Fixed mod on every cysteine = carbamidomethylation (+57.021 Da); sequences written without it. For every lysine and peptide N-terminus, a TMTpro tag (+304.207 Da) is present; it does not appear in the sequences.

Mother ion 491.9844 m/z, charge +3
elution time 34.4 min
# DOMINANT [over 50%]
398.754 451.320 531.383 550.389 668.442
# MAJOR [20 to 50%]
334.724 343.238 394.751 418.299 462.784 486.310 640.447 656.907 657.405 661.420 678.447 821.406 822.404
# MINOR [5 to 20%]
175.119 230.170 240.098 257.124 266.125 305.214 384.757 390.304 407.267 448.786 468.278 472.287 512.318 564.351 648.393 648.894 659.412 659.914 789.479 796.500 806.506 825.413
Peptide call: ILHQQVK (99%)
Formula: C55[13C]14H118N14[15N]4O16
Error: -0.7 ppm
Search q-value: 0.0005
Residues the ladder does not order: none
Peak identities: 451.320 (y1); 550.389 (y2); 678.447 (y3); 806.506 (y4); 472.287 (y5(2+)); 418.299 (b1); 531.383 (b2); 668.442 (b3); 334.724 (b3(2+)); 796.500 (b4); 398.754 (b4(2+)); 462.784 (b5(2+)); 512.318 (b6(2+)); 661.420 (y3-NH3); 789.479 (y4-NH3); 390.304 (a1); 640.447 (a3); 486.310 (parent-NH3(3+)); 257.124 (int. QQ); 266.125 (int. HQ); 305.214 (tag ion)

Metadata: Organism(s): Mus musculus. Experimental condition: extract: streptavidin-enriched biotinylated proteins; fraction: fraction 9. The proteins were cleaved with trypsin. Fragmentation technique: HCD.